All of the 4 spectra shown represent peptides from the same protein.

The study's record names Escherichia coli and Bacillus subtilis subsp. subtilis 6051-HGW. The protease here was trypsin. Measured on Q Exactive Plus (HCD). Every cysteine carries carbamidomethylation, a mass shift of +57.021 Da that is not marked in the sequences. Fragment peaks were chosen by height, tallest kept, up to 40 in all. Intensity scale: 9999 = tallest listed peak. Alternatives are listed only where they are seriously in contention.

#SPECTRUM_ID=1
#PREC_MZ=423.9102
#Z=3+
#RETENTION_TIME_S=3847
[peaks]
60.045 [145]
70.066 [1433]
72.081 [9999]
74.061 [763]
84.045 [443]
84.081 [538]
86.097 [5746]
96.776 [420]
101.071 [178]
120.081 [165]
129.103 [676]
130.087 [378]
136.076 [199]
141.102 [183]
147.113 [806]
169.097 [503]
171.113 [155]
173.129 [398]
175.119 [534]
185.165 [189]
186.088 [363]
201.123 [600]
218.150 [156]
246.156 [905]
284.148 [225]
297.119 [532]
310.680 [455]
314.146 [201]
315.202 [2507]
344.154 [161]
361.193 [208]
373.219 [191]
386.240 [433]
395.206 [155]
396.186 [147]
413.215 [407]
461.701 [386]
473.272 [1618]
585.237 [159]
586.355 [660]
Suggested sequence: QGQVATVLSAPAK
Estimated probability: 0.99
Not ruled out: none in contention
Matched peaks: 60.045: immonium S; 70.066: immonium P; 72.081: immonium V; 74.061: y1++; 84.045: immonium Q-NH3; 84.081: immonium K-NH3; 86.097: immonium L/I; 101.071: a1; 129.103: y1-H2O; 130.087: y1-NH3; 141.102: int(AP-CO); 147.113: y1; 169.097: int(AP); 171.113: int(VA); 186.088: b2; 201.123: y2-NH3; 218.150: y2; 297.119: b3-NH3; 314.146: b3; 315.202: y3; 386.240: y4; 395.206: b4-H2O; 396.186: b4-NH3; 413.215: b4; 473.272: y5; 586.355: y6

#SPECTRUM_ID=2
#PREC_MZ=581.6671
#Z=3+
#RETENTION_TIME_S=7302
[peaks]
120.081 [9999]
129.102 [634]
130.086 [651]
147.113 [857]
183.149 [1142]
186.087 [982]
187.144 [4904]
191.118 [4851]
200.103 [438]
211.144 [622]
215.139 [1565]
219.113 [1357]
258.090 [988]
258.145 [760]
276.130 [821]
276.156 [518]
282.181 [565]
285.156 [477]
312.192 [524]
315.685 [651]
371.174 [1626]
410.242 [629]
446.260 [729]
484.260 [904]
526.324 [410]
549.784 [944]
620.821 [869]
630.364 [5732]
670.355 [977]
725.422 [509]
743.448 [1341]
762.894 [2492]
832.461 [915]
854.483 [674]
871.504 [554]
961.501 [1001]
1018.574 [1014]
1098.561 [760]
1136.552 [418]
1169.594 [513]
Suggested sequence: TITPIAQFQIPCLIK
Estimated probability: 0.99
Not ruled out: none in contention
Matched peaks: 120.081: immonium F; 129.102: y1-H2O; 130.086: y1-NH3; 147.113: y1; 183.149: int(PI-CO); 187.144: y3++; 200.103: int(AQ); 211.144: int(PI); 215.139: b2; 258.090: int(PC); 282.181: int(PIA); 312.192: int(ITP); 315.685: y5++; 371.174: int(IPC); 410.242: int(PIAQ); 484.260: int(IPCL); 526.324: b5; 630.364: y5; 725.422: b7; 743.448: y6; 854.483: b8-H2O; 871.504: y7; 1018.574: y8
Looks chimeric with: AFGQVAAHEAMALGIEK/3 at m/z 581.64, with 219.113: b2; 276.156: y2; 446.260: y4; 832.461: y8; 961.501: y9; 1098.561: y10; 1169.594: y11

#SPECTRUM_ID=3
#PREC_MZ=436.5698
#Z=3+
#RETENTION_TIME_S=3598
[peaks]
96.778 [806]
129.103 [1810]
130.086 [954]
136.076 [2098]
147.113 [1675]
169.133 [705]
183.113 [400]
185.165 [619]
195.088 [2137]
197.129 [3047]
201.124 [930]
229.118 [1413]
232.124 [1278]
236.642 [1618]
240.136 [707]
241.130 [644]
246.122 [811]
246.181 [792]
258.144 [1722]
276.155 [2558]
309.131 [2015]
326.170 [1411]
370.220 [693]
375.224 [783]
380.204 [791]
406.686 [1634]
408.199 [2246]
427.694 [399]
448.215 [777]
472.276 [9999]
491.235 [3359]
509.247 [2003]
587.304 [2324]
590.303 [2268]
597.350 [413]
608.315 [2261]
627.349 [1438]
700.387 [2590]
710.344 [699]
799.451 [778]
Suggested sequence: GHNVTVIDPVEK
Estimated probability: 0.99
Not ruled out: none in contention
Matched peaks: 129.103: y1-H2O; 130.086: y1-NH3; 147.113: y1; 169.133: int(PV-CO); 183.113: int(VT-H2O); 195.088: b2; 197.129: int(PV); 201.124: int(VT); 229.118: int(ID); 236.642: y4++; 246.122: b5-H2O++; 258.144: y2-H2O; 276.155: y2; 309.131: b3; 326.170: int(IDP); 375.224: y3; 380.204: a4; 408.199: b4; 472.276: y4; 491.235: b5-H2O; 509.247: b5; 587.304: y5; 590.303: b6-H2O; 608.315: b6; 700.387: y6; 799.451: y7

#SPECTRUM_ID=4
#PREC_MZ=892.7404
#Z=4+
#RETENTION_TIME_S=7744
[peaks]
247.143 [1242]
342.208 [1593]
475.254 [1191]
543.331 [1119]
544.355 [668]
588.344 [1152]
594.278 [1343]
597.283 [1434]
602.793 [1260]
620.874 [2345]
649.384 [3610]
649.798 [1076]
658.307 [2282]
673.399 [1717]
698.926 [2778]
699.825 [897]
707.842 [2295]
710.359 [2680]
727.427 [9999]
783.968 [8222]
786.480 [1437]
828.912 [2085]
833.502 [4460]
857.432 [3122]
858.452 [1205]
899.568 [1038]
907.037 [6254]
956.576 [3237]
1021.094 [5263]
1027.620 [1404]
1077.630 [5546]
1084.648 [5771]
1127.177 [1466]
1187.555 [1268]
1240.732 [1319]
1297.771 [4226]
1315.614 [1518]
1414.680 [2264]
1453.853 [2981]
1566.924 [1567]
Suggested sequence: VTHQMLFNTDQVIEVFVIGVGGVGGALLEQLKR
Estimated probability: 0.99
Not ruled out: none in contention
Matched peaks: 247.143: int(VF); 475.254: int(EVFV); 544.355: y4; 594.278: b10++; 597.283: b5; 620.874: y12++; 649.384: y13++; 649.798: b11-NH3++; 658.307: b11++; 673.399: y5; 698.926: y14++; 707.842: b12++; 710.359: b6; 727.427: y15++; 783.968: y16++; 786.480: y6; 828.912: b14++; 833.502: y17++; 857.432: b7; 899.568: y7; 907.037: y18++; 956.576: y19++; 1021.094: y20++; 1027.620: y9; 1077.630: y21++; 1084.648: y10; 1127.177: y22++; 1187.555: b10; 1240.732: y12; 1297.771: y13; 1315.614: b11; 1414.680: b12; 1453.853: y15; 1566.924: y16

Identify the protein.
Bifunctional aspartokinase/homoserine dehydrogenase 1 (thrA, P00561, Escherichia coli).

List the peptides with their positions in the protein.
QGQVATVLSAPAK (30-42), GHNVTVIDPVEK (142-153), TITPIAQFQIPCLIK (269-283), VTHQMLFNTDQVIEVFVIGVGGVGGALLEQLKR (454-486).

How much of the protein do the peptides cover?
Sequence coverage: 73/820 residues, 9%.